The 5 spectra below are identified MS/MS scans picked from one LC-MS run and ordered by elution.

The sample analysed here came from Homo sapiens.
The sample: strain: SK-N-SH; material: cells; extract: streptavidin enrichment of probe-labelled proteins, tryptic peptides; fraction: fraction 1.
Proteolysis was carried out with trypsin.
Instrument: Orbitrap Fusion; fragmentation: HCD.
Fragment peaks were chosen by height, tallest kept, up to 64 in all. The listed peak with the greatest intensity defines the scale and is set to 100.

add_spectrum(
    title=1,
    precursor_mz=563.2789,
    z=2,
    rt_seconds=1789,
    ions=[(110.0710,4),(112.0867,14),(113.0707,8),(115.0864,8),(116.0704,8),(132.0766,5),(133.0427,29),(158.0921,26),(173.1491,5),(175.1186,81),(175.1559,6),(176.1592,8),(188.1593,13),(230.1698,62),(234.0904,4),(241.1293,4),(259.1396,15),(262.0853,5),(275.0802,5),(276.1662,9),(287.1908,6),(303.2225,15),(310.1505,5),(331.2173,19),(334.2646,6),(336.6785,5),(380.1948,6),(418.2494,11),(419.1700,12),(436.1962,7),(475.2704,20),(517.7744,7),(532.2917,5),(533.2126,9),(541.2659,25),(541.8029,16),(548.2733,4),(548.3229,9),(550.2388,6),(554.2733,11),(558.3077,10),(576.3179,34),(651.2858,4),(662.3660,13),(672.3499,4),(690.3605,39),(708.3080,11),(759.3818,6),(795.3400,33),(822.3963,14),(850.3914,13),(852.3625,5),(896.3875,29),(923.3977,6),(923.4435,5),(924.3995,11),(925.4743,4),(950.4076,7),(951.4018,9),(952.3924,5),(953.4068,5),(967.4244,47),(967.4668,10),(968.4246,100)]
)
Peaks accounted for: 175.12 y(1) +R, 276.17 y(2) +T, 436.20 y(3) +C[+57.0215], 550.24 y(4) +N, 651.29 y(5) +T, 708.31 y(6) +G, 795.34 y(7) +S, 331.22 b(1) +[+229.1629]-T, 418.25 b(2) +S, 475.27 b(3) +G, 576.32 b(4) +T, 690.36 b(5) +N, 850.39 b(6) +C[+57.0215], 158.09 y(1)-NH3, 259.14 y(2)-NH3, 419.17 y(3)-NH3, 533.21 y(4)-NH3, 558.31 b(4)-H2O, 672.35 b(5)-H2O, 303.22 a(1), 548.32 a(4), 662.37 a(5), 822.40 a(6), 554.27 precursor-H2O^2, 234.09 internal C[+57.0215]T-CO, 262.09 internal C[+57.0215]T, 275.08 internal NC[+57.0215], 112.09 immonium R-NH3, 133.04 immonium C(cam), 230.17 intact tag
Sequences that fit:
1. [+229.1629]-TSGTNC[+57.0215]TR [almost certain]
Molecular formula: C40[13C]4H77N14[15N]O17S
Mass error: -1.3 ppm
Intensity explained: 57%

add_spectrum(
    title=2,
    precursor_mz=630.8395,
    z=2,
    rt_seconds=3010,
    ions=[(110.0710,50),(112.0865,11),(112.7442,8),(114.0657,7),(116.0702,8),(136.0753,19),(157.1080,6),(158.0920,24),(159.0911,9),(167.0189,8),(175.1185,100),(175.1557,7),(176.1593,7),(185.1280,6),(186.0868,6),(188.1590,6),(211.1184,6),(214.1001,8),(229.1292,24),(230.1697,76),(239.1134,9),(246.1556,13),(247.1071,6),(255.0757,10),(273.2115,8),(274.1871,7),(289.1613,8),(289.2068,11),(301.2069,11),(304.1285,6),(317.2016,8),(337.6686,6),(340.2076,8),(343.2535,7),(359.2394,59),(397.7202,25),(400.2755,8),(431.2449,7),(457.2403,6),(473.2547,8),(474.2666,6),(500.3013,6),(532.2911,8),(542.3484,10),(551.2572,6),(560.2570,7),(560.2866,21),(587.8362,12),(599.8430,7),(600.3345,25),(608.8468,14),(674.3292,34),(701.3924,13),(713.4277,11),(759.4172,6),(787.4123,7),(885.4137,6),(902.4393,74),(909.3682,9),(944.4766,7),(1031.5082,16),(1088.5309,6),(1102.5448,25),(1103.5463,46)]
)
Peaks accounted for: 175.12 y(1) +R, 246.16 y(2) +A, 359.24 y(3) +L, 474.27 y(4) +D, 701.39 y(6) +NL, 944.48 y(8) +NE, 317.20 b(1) +[+229.1629]-S, 431.24 b(2) +N, 560.29 b(3) +E, 674.33 b(4) +N, 787.41 b(5) +L, 902.44 b(6) +D, 157.11 y(1)-H2O, 158.09 y(1)-NH3, 229.13 y(2)-NH3, 457.24 y(4)-NH3, 885.41 b(6)-NH3, 289.21 a(1), 532.29 a(3), 759.42 a(5), 185.13 internal LA, 112.09 immonium R-NH3, 230.17 intact tag
Sequences that fit:
1. [+229.1629]-SNENLDLAR [almost certain]
Molecular formula: C49[13C]4H90N15[15N]O19
Mass error: -2.2 ppm
Intensity explained: 53%

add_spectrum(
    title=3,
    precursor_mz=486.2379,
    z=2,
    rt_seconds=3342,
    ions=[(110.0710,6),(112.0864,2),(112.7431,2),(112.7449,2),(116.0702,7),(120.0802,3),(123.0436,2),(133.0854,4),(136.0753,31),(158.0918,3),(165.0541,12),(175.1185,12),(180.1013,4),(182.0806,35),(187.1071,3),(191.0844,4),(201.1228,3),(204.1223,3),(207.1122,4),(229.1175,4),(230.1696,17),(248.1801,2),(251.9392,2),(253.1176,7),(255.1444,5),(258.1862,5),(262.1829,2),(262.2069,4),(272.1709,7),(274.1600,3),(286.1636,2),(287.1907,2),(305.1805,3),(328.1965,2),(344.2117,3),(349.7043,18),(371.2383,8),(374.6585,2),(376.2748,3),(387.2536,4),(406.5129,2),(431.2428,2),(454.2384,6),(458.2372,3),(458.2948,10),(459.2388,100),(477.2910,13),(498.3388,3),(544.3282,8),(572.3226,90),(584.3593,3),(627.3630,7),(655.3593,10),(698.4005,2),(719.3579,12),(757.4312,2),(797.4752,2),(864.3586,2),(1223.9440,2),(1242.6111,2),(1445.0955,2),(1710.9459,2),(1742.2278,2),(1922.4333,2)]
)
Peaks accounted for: 182.08 y(1) +Y, 253.12 y(2) +A, 287.19 b(1) +[+229.1629]-G, 344.21 b(2) +G, 459.24 b(3) +D, 572.32 b(4) +L, 719.36 b(5) +M[+15.9949], 655.36 b(5)-CH4SO, 431.24 a(3), 544.33 a(4), 454.24 precursor-CH4SO^2, 201.12 internal DL-CO, 229.12 internal DL, 136.08 immonium Y, 230.17 intact tag
Sequences that fit:
1. [+229.1629]-GGDLM[+15.9949]AY [almost certain]
Molecular formula: C39[13C]4H67N8[15N]O14S
Mass error: -2.1 ppm
Intensity explained: 61%

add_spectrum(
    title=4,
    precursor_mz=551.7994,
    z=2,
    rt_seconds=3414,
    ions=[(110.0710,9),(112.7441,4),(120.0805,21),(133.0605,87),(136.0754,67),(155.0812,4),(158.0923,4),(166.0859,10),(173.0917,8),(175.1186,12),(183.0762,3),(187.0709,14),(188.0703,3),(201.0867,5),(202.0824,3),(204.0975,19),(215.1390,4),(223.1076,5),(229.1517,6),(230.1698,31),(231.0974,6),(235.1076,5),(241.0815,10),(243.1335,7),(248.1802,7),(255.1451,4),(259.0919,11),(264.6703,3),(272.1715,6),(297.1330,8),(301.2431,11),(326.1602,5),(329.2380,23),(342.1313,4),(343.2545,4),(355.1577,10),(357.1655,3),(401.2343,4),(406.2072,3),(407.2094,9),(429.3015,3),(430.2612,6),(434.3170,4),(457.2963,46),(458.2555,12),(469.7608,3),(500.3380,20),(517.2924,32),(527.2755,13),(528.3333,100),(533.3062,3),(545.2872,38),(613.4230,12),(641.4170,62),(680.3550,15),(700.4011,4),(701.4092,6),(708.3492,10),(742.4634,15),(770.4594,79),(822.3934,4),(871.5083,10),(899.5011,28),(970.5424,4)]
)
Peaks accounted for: 133.06 y(1) +N, 204.10 y(2) +A, 329.24 b(1) +[+229.1629]-V, 457.30 b(2) +Q, 528.33 b(3) +A, 641.42 b(4) +L, 770.46 b(5) +E, 899.50 b(6) +E, 970.54 b(7) +A, 187.07 y(2)-NH3, 301.24 a(1), 429.30 a(2), 500.34 a(3), 613.42 a(4), 742.46 a(5), 871.51 a(6), 173.09 internal EA-CO, 183.08 internal EA-H2O, 201.09 internal EA, 215.14 internal LE-CO, 231.10 internal EE-CO, 241.08 internal EE-H2O, 243.13 internal LE, 259.09 internal EE, 230.17 intact tag
Sequences that fit:
1. [+229.1629]-VQALEEAN [almost certain]
Molecular formula: C44[13C]4H80N11[15N]O17
Mass error: -2.4 ppm
Intensity explained: 62%

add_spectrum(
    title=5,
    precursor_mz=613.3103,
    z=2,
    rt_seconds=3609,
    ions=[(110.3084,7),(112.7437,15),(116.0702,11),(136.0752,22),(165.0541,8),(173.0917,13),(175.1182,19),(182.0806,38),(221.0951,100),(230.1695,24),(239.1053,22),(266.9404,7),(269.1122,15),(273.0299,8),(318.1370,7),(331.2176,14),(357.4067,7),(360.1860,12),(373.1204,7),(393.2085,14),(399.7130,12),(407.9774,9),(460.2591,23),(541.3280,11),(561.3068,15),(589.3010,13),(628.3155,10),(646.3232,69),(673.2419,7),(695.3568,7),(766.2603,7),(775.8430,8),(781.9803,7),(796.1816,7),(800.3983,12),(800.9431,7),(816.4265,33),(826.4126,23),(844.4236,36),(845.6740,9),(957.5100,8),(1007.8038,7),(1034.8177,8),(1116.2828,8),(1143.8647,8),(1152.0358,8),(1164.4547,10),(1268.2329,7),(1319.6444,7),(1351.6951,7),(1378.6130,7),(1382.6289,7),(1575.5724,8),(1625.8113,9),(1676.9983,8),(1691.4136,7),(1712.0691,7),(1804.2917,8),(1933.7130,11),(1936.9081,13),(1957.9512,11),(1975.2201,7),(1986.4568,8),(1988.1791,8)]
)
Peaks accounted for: 182.08 y(1) +Y, 269.11 y(2) +S, 331.22 b(1) +[+229.1629]-T, 460.26 b(2) +E, 589.30 b(3) +E, 646.32 b(4) +G, 844.42 b(6) +PT, 957.51 b(7) +L, 628.32 b(4)-H2O, 826.41 b(6)-H2O, 561.31 a(3), 816.43 a(6), 136.08 immonium Y, 230.17 intact tag
Sequences that fit:
1. [+229.1629]-TEEGPTLSY [almost certain]
Molecular formula: C51[13C]4H85N10[15N]O20
Mass error: -1.3 ppm
Intensity explained: 38%